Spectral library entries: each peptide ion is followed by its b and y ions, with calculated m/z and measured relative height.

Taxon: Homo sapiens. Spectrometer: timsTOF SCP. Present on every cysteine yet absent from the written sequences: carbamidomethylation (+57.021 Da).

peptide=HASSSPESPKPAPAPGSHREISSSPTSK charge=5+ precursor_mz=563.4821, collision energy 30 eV
209.103 41 b2
234.145 48 y2
296.135 19 b3
383.167 29 b4
432.245 32 y4
470.199 29 b5
504.741 45 b10²⁺
519.277 19 y5
567.252 62 b6
588.786 100 b12²⁺
606.309 20 y6
614.818 42 y11²⁺
658.334 39 y12²⁺
686.844 42 y13²⁺
693.341 17 y7
696.295 29 b7
735.371 16 y14²⁺
783.327 22 b8
819.416 31 y16²⁺
880.380 6 b9
903.461 31 y18²⁺

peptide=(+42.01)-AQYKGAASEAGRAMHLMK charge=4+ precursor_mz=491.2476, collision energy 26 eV
242.114 28 b2
391.237 51 y3
405.177 43 b3
472.252 38 y8²⁺
507.770 100 y9²⁺
528.296 31 y4
533.272 34 b4
572.292 32 y10²⁺
590.293 20 b5
615.808 53 y11²⁺
616.805 58 b12²⁺
651.326 42 y12²⁺
661.330 61 b6
715.356 71 y14²⁺
717.843 37 b14²⁺
732.367 17 b7
779.403 60 y15²⁺
786.373 37 b15²⁺

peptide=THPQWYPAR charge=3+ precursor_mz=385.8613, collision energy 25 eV
239.114 48 b2
343.209 100 y3
464.225 50 b4
650.305 48 b5
692.352 44 y5

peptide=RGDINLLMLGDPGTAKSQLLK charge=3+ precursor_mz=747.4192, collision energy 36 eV
329.157 8 b3
391.730 75 b7²⁺
442.241 100 b4
457.250 74 b8²⁺
473.290 78 y9²⁺
501.340 34 y4
521.816 66 y10²⁺
542.303 72 b10²⁺
556.284 39 b5
579.330 60 y11²⁺
588.372 32 y5
664.383 50 y13²⁺
669.368 57 b6
716.466 44 y6
782.452 56 b7
786.445 54 y15²⁺
888.551 40 y8
913.492 20 b8
945.573 22 y9
1042.575 38 y20²⁺
1042.625 24 y10
1083.598 41 b10
1157.652 8 y11
1198.625 20 b11

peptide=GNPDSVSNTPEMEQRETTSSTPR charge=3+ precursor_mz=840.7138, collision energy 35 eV
384.151 100 b4
471.183 61 b5
570.252 70 b6
646.315 82 y11²⁺
657.284 57 b7
771.327 13 b8
824.883 78 y14²⁺
932.429 73 y16²⁺
975.945 67 y17²⁺